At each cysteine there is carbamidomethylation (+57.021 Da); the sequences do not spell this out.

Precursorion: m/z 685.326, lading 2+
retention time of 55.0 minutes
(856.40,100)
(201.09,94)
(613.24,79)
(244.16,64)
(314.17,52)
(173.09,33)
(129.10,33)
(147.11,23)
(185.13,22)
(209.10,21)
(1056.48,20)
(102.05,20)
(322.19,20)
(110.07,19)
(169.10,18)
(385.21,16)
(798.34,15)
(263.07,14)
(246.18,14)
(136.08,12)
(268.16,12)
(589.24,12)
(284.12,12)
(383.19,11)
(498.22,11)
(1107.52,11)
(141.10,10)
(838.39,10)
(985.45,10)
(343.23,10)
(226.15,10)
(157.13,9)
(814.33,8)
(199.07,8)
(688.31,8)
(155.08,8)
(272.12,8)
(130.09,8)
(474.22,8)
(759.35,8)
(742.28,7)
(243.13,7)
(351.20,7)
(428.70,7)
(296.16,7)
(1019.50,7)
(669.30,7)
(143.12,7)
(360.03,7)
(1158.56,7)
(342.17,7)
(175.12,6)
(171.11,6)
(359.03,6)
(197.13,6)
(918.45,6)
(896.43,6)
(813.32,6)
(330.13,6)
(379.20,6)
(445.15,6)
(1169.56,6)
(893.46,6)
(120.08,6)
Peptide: AELAEPAVDDDPK 99%
PTMs: none; Calculated monoisotopic mass: 1368.6409 Da; Matched intensity: 74%; Backbone bonds with an ion: 10 of 12; Measured neutral mass: 1368.637 Da
Assigned peaks:
856.40 → y8
201.09 → b2
613.24 → internal-PAVDDD
244.16 → y2
314.17 → b3
173.09 → a2
129.10 → y1-H2O
147.11 → y1
185.13 → internal-LA
1056.48 → y10
102.05 → immonium E
169.10 → internal-PA
385.21 → b4
268.16 → internal-PAV
589.24 → y5
383.19 → internal-PAVD
498.22 → internal-PAVDD
141.10 → internal-PA-CO
838.39 → y8-H2O
985.45 → y9
226.15 → y2-H2O
157.13 → internal-LA-CO
688.31 → y6
130.09 → y1-NH3
474.22 → y4
759.35 → y7
243.13 → internal-EL
428.70 → y8^2
296.16 → b3-H2O
143.12 → internal-AV-CO
342.17 → y3-NH3
171.11 → internal-AV
896.43 → b9
330.13 → internal-VDD
445.15 → internal-VDDD
1169.56 → y11

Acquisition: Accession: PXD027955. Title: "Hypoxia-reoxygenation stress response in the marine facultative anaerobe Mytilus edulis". Sample organism: Mytilus edulis. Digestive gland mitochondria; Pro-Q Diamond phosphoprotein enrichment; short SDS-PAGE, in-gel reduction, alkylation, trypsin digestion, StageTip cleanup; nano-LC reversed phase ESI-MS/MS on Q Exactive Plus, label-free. The sample: material: digestive gland mitochondria; extract: phosphoprotein enrichment; treatment: normoxic control. Proteins were proteolysed with trypsin.